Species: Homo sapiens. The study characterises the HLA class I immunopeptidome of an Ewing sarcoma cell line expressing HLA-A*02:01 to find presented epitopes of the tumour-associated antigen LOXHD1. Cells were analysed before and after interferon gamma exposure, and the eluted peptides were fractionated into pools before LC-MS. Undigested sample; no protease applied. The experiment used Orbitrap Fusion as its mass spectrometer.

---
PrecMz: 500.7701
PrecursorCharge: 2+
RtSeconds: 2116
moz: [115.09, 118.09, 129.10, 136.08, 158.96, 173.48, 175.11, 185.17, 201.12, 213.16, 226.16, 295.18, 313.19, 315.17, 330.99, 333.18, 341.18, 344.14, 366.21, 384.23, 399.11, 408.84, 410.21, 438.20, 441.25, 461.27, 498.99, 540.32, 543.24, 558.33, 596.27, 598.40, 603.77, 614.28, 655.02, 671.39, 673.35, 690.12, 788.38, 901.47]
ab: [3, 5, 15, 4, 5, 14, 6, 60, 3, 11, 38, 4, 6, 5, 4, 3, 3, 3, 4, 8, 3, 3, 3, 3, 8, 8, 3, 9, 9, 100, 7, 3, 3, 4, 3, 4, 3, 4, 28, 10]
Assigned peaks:
118.09	y(1)
175.11	y(2)
185.17	a(2)
213.16	b(2)
226.16	internal PK
295.18	internal PKS-H2O
313.19	internal PKS
315.17	y(4)-H2O
333.18	y(4)
341.18	internal DPK
344.14	internal LDD
384.23	internal PKSA
441.25	internal PKSAG
461.27	y(5)
540.32	y(6)-H2O
558.33	y(6)
673.35	y(7)
788.38	y(8)
901.47	y(9)
Top hit: VLDDPKSAGV
How sure: 99%
Modified residues: none; Precursor mass error: +2.0 ppm; Share of listed intensity explained: 75%; Protein: Dipeptidyl peptidase 9 (DPP9, Q86TI2); Residues: 232-241; Measured neutral mass: 999.526 Da